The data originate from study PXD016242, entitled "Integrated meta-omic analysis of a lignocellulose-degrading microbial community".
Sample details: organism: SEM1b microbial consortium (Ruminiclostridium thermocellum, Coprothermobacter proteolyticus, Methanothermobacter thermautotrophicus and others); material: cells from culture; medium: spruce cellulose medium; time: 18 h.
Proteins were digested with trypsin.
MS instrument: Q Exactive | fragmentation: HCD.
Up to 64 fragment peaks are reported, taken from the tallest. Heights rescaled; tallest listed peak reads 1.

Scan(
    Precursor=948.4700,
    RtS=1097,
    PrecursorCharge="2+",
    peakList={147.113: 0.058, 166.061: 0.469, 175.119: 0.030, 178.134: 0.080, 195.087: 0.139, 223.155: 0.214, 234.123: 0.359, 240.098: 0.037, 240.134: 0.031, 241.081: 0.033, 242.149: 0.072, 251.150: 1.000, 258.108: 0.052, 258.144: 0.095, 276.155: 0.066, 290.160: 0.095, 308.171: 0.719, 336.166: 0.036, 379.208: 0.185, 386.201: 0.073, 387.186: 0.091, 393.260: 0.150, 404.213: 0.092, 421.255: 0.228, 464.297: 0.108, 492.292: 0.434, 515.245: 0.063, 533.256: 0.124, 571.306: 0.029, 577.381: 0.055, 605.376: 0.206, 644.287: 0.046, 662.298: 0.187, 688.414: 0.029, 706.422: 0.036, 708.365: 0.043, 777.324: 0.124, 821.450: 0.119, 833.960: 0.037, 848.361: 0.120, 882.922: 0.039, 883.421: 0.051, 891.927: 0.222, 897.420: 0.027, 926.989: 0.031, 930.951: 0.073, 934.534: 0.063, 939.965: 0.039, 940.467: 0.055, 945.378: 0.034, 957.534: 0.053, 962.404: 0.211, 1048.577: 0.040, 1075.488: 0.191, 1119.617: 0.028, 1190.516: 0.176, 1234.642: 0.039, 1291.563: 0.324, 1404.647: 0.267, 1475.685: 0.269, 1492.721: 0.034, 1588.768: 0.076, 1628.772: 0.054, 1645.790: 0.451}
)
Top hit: IHGLALTDINADEEQEK
Match probability: 99%
Mods: none; Chemical formula: C80H130N22O31; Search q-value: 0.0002; Protein: Type IV pilus assembly protein PilM (Cthe_2686, A3DIV6); Protein's organism: Acetivibrio thermocellus; Residues whose order the peaks leave open: none
Peak annotations:
251.15 → b2
308.17 → b3
1645.79 → y15
492.29 → b5
1291.56 → y11
1475.69 → y13
1404.65 → y12
421.26 → b4
891.93 → y16(2+)
223.16 → a2
962.40 → y8
605.38 → b6
1075.49 → y9
662.30 → y5
379.21 → internal HGLA
1190.52 → y10
393.26 → a4
195.09 → internal HG
533.26 → y4
777.32 → y6
848.36 → y7
821.45 → b8
464.30 → a5
258.14 → y2-18
290.16 → b3-18
404.21 → y3
387.19 → y3-17
1588.77 → y14
386.20 → y3-18
242.15 → internal GLA
276.16 → y2
515.25 → y4-18
934.53 → b9
147.11 → y1
577.38 → a6
1628.77 → y15-17
258.11 → internal EQ
883.42 → y16-17(2+)
644.29 → y5-18
1048.58 → b10
882.92 → y16-18(2+)
1234.64 → b12
240.10 → internal EQ-18
706.42 → b7
1492.72 → b14
945.38 → y8-17
688.41 → b7-18
1119.62 → b11